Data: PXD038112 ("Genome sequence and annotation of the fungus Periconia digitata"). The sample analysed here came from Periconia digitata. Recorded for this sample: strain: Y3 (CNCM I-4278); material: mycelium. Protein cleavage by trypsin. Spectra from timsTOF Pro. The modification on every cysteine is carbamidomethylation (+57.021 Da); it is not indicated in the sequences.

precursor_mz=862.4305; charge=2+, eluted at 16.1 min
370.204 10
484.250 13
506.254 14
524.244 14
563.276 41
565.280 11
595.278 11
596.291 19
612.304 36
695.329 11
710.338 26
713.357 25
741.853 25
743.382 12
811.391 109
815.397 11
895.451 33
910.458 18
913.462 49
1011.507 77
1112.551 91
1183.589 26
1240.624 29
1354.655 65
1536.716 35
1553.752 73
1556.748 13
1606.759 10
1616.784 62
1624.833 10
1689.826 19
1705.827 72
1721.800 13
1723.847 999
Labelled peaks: 506.25 is y6, 563.28 is y7 +G, 710.34 is y8 +F, 811.39 is y9 +T, 910.46 is y10 +V, 1011.51 is y11 +T, 1112.55 is y12 +T, 1183.59 is y13 +A, 1240.62 is y14 +G, 1354.66 is y15 +N, 741.85 is y16^2 +Q, 1553.75 is y17 +A, 370.20 is b4, 484.25 is b5 +N, 612.30 is b7 +GA, 713.36 is b8 +T, 913.46 is b10 +TV, 1536.72 is y17-17, 1606.76 is y18-18, 524.24 is b6-17, 595.28 is b7-17, 895.45 is b10-18, 1723.85 is precursor
Possible sequences:
1) VAAQNGATTVTFGGGASSK (confident, 99%)
Chemical formula: C72H118N22O27
Calculated mass: 1722.8537 Da
Precursor mass error: -4.2 ppm
Matched intensity: 88%
Cleavages seen: 12 of 18
From protein: Aspartate--tRNA ligase, cytoplasmic (PDIGIT_LOCUS4594, A0A9W4XK82)
Protein positions: 952-970
Protein's organism: Periconia digitata
Neutral mass: 1722.846 Da
Residues the ladder does not order: V1-A2, G14-K19